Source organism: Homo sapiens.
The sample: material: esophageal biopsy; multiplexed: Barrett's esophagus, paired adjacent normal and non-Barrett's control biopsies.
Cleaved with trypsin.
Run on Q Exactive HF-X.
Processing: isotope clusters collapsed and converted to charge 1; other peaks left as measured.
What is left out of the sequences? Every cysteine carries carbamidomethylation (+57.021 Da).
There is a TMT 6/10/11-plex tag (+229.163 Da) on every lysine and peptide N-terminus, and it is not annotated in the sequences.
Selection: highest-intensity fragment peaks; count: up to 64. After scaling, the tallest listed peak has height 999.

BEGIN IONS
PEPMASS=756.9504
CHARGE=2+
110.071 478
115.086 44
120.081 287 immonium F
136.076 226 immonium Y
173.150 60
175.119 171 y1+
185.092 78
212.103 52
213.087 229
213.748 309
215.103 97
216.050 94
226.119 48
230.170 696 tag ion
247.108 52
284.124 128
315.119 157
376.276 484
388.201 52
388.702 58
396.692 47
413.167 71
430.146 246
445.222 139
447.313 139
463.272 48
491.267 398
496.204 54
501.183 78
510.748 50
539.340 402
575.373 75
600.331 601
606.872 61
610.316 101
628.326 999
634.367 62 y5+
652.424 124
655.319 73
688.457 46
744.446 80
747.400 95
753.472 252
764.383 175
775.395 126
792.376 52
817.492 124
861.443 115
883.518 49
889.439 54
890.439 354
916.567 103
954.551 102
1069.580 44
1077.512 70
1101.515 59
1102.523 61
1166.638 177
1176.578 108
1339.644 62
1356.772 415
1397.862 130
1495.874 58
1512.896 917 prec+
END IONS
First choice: KYEAFLQR, probability 0.90
Mods: only the fixed ones; Molecular formula: C65[13C]8H115N15[15N]2O17; Calculated monoisotopic mass: 1511.8866 Da; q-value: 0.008; From protein: Unconventional myosin-Ic (MYO1C, O00159); Neutral mass: 1511.886 Da